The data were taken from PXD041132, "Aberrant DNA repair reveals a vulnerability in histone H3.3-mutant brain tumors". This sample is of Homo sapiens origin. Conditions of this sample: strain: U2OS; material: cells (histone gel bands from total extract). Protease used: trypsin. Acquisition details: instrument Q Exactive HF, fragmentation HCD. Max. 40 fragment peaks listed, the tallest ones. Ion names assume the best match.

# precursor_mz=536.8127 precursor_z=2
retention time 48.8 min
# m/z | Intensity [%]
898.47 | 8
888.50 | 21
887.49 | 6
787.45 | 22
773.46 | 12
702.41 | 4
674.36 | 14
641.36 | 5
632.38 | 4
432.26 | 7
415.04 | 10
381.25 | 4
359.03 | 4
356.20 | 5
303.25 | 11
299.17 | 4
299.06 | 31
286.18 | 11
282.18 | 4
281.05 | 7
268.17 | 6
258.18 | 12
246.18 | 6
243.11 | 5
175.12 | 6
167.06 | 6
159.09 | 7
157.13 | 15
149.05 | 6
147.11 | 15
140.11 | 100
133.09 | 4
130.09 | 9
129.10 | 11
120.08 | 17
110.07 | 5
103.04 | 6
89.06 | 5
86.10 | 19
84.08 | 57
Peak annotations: y1 = 147.11; y2 = 246.18; y3 = 432.26; y5 = 674.36; y6 = 787.45; y7 = 888.50; b2 = 286.18; b5 = 641.36; y1-H2O = 129.10; y1-NH3 = 130.09; b2-H2O = 268.17; b3-H2O = 381.25; a1 = 157.13; a2 = 258.18; int. INQ = 356.20; imm(K-NH3) = 84.08; imm(L/I) = 86.10; imm(W) = 159.09
Peptide matches:
#1 K[+56.0262]TINQWVK (confidence 80%)
#2 [+56.0262]-KTINQWVK (confidence 10%)
The site of the modification is ambiguous.
Source protein: Leukocyte elastase inhibitor (SERPINB1, P30740); Residues: 130-137; Protein's organism: Homo sapiens